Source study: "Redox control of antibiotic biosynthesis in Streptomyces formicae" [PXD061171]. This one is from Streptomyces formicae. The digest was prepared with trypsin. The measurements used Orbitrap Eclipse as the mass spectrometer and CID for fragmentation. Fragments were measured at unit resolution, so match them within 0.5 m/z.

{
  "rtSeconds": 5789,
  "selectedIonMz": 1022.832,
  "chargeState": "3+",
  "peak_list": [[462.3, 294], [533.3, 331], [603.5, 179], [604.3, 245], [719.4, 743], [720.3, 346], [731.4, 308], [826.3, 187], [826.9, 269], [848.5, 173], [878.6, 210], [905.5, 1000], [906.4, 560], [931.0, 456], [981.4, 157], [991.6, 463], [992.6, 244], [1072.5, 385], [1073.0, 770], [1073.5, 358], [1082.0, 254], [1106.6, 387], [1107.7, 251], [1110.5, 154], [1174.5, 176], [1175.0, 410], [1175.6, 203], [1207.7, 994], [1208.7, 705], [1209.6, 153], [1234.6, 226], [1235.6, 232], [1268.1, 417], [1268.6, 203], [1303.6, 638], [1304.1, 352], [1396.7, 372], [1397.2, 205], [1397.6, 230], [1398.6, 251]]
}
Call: [+304.2071]-AAGVQFLDTPDSYYDTLGEWAGETR (very likely)
Modified residues: a TMTpro tag on the N-terminus
Elemental formula: C131[13C]7H201N31[15N]2O46
Monoisotopic mass: 3065.4579 Da
Share of listed intensity explained: 67%
Protein's organism: Streptomyces formicae
Stretches of unproven order: A1-V4, P10-Y14, D15-L17, G22-R25
Labelled peaks: 462.3 -> y4 | 533.3 -> y5 | 603.5 -> b4 | 604.3 -> b9^2 | 719.4 -> y6 | 720.3 -> y6 isotope | 731.4 -> b5 | 848.5 -> y7 | 878.6 -> b6 | 905.5 -> y8 | 906.4 -> y8 isotope | 981.4 -> y17^2 | 991.6 -> b7 | 992.6 -> b7 isotope | 1072.5 -> b17-H2O^2 | 1082.0 -> b17^2 | 1106.6 -> b8 | 1107.7 -> b8 isotope | 1110.5 -> b18^2 | 1175.0 -> b19^2 | 1207.7 -> b9 | 1208.7 -> b9 isotope | 1234.6 -> y11 | 1303.6 -> b21^2